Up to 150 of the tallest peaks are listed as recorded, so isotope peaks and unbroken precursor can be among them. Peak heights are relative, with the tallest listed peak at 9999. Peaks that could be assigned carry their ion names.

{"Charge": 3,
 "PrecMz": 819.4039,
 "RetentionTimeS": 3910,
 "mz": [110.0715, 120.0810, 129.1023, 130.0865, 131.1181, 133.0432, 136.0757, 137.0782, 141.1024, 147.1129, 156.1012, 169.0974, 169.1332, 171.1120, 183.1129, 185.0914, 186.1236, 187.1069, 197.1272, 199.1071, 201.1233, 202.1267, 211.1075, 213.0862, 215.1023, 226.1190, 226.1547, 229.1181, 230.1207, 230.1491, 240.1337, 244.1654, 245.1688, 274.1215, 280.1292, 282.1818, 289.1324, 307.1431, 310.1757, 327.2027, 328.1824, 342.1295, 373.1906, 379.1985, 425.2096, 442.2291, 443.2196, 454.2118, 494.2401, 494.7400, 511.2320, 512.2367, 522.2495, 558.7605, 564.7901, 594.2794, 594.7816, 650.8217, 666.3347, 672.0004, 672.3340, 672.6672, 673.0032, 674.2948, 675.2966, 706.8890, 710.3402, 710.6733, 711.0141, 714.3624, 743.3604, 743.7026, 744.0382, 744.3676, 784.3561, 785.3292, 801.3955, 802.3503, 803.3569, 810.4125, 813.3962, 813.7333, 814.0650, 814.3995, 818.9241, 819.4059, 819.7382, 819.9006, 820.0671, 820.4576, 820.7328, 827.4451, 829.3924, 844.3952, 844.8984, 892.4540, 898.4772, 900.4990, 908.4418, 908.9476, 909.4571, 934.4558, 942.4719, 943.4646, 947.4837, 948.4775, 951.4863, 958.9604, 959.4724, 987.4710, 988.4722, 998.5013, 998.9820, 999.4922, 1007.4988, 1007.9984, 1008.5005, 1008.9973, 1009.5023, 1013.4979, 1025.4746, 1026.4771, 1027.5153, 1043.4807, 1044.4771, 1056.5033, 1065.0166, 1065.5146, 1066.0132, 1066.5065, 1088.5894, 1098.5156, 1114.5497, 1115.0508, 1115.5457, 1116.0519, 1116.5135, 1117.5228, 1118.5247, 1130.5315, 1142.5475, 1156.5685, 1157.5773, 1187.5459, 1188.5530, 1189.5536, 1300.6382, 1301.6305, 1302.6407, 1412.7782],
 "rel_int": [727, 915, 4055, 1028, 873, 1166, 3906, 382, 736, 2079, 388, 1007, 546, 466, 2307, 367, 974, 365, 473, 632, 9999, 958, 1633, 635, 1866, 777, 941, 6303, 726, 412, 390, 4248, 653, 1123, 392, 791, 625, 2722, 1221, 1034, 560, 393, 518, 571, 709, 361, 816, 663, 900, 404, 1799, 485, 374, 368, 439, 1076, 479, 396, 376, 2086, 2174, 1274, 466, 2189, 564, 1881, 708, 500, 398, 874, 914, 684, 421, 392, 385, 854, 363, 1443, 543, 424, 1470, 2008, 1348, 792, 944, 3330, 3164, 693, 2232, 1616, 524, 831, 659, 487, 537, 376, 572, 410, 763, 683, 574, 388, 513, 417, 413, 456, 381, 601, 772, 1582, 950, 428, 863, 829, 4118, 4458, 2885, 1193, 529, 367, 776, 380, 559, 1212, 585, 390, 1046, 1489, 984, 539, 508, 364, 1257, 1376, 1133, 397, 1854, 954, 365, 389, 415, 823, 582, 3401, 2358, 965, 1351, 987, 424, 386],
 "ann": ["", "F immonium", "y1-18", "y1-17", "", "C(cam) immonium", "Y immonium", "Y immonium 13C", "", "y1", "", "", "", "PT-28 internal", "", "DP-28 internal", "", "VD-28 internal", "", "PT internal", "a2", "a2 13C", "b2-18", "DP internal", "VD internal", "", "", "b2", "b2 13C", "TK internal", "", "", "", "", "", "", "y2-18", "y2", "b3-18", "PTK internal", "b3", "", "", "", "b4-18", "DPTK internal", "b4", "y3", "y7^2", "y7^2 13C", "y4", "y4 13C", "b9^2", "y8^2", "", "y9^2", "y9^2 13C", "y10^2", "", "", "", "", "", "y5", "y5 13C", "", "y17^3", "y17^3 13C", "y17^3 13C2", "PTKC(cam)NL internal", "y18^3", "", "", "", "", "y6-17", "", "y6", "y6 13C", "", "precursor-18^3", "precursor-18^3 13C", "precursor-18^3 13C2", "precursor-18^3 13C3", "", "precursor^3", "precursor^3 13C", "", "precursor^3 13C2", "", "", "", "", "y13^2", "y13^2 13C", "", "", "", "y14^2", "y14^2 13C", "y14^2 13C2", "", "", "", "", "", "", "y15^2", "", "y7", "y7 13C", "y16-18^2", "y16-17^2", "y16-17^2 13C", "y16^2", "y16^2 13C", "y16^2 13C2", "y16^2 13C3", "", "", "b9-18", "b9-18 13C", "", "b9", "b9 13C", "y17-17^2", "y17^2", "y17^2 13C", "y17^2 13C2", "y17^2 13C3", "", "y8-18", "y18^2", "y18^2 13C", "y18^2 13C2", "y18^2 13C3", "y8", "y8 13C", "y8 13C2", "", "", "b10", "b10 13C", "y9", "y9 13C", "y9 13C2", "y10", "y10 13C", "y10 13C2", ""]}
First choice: EVVDPTKC(cam)NLLAEK(cam)QYGFC(cam)K
P(correct): 90%
Other possibilities: -
Share of listed intensity explained: 74%
Backbone bonds with an ion: 17 of 19
Taxon: Bos taurus

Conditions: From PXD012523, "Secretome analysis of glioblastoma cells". The sample originates from Homo sapiens. Cleavage enzyme: trypsin. The spectra come from Q Exactive, and fragmentation was by HCD.